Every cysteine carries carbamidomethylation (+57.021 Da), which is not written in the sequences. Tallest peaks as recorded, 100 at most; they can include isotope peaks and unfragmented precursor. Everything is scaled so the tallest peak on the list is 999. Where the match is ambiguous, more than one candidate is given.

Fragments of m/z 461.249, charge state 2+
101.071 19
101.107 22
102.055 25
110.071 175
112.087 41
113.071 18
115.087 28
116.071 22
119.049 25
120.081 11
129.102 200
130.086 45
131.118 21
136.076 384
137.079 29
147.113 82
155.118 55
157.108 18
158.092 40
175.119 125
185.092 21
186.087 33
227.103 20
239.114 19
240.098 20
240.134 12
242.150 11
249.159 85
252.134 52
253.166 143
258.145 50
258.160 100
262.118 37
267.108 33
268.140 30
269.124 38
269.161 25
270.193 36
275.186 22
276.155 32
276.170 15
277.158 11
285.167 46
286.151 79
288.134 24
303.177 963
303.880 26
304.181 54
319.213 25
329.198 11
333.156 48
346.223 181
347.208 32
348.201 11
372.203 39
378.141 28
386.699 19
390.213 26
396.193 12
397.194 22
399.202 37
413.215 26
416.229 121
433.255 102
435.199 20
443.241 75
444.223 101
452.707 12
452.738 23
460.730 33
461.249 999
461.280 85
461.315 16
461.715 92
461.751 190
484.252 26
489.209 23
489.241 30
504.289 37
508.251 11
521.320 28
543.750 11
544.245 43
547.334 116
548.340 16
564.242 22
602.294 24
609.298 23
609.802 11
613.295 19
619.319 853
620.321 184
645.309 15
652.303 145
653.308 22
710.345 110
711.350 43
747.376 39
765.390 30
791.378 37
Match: LRYADQR, fairly confident
Modified residues: none | Elemental formula: C39H64N14O12 | Share of listed intensity explained: 60% | Bond coverage: 5 of 6 | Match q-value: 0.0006 | Protein: Golgi apparatus protein 1 (GLG1, Q92896) | Location: 973-979 | Protein's organism: Homo sapiens | Precursor neutral mass: 920.483 Da | Residues the ladder does not order: L1-R2
Ions assigned: 175.119 = y_1; 303.177 = y_2; 489.241 = y_4; 652.303 = y_5; 270.193 = b_2; 433.255 = b_3; 504.289 = b_4; 619.319 = b_5; 747.376 = b_6; 157.108 = y_1-H2O; 158.092 = y_1-NH3; 285.167 = y_2-H2O; 286.151 = y_2-NH3; 791.378 = y_6-NH3; 396.193 = y_6-NH3^2+; 253.166 = b_2-NH3; 416.229 = b_3-NH3; 602.294 = b_5-NH3; 452.738 = prec-NH3^2+; 461.249 = prec^2+; 101.071 = Imm-Q; 112.087 = Imm-R-NH3; 136.076 = Imm-Y; 137.079 = Imm-Y iso1; 304.181 = y_2 iso1; 620.321 = b_5 iso1; 653.308 = y_5 iso1

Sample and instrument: Sample: Homo sapiens. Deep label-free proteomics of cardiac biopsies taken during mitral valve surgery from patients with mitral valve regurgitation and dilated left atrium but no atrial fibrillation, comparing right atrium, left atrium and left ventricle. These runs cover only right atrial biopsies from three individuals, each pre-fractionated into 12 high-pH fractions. The sample: material: right atrium biopsy; clinical group: mitral valve regurgitation; fraction: 9. Protein cleavage by trypsin. Precursors were fragmented using HCD; instrument: Q Exactive.